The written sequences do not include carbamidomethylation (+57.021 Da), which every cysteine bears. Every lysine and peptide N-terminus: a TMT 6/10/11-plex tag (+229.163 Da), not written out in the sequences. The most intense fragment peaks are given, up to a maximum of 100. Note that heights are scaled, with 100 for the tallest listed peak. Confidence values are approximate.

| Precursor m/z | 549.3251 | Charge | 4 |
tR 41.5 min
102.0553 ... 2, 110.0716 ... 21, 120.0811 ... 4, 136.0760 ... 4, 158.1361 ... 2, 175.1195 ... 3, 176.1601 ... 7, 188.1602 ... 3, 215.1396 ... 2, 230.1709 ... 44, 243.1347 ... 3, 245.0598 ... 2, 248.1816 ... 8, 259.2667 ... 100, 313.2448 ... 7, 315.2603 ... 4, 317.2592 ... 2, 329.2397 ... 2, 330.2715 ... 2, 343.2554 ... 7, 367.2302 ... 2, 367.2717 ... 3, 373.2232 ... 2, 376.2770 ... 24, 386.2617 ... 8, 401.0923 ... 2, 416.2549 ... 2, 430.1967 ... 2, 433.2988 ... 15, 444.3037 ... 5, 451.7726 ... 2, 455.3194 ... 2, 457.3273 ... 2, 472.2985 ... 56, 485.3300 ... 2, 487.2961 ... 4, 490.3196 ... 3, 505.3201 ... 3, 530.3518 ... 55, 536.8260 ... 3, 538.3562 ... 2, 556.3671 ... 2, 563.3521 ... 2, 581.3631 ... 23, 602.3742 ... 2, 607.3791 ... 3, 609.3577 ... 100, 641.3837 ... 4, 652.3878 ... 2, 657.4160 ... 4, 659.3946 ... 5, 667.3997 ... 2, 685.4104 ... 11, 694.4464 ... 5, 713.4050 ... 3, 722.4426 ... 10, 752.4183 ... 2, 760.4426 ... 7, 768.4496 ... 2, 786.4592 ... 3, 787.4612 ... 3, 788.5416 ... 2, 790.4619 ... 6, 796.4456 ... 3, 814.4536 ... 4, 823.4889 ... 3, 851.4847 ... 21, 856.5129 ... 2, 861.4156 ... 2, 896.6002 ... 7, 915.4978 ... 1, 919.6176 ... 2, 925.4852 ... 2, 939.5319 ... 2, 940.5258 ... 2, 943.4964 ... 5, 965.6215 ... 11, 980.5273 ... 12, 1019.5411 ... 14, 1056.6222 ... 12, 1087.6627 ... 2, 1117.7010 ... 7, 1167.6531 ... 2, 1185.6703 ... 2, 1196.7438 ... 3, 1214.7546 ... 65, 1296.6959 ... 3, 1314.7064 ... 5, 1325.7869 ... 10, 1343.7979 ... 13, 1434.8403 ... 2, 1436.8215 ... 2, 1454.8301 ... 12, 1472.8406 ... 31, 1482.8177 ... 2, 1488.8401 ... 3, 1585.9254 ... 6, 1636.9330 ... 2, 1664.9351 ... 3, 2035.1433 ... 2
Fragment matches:
ion	m/z
y1 +K	376.2770
y2 +G	433.2988
y3 +P	530.3518
y4 +E	659.3946
y5 +T	760.4426
y6 +K	1117.7010
y7 +P	1214.7546
y8 +E	1343.7979
y9 +E	1472.8406
y10 +I	1585.9254
b1 +I	343.2554
b2 +E	472.2985
b3 +H	609.3577
b4 +I	722.4426
b5 +E	851.4847
b6 +E	980.5273
b8 +PK	1434.8403
b9^2 +T	768.4496
b10 +E	1664.9351
y4-18	641.3837
y7-18	1196.7438
y8-18	1325.7869
y9-18	1454.8301
a1	315.2603
a2	444.3037
a3	581.3631
a4	694.4464
a5	823.4889
a10	1636.9330
internal IE-28	215.1396
internal IE	243.1347
internal PK	455.3194
internal PKT-18	538.3562
internal PKT	556.3671
internal EPKT	685.4104
internal EEPK	713.4050
imm E	102.0553
imm H	110.0716
tag ion	230.1709
Peptide: IEHIEEPKTEPGK, very high
Modified residues: only the fixed ones | Monoisotopic mass: 2193.2614 Da | Matched intensity: 66% | Bond coverage: 12 of 12 | Organism: Bacillus subtilis | Neutral mass: 2193.271 Da

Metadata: The material is from Bacillus subtilis PY79. Sample details: strain: PY79; material: mature spores; extract: high pH reversed-phase peptide fraction; fraction: 3. For digestion, trypsin was used. Run on Orbitrap Fusion.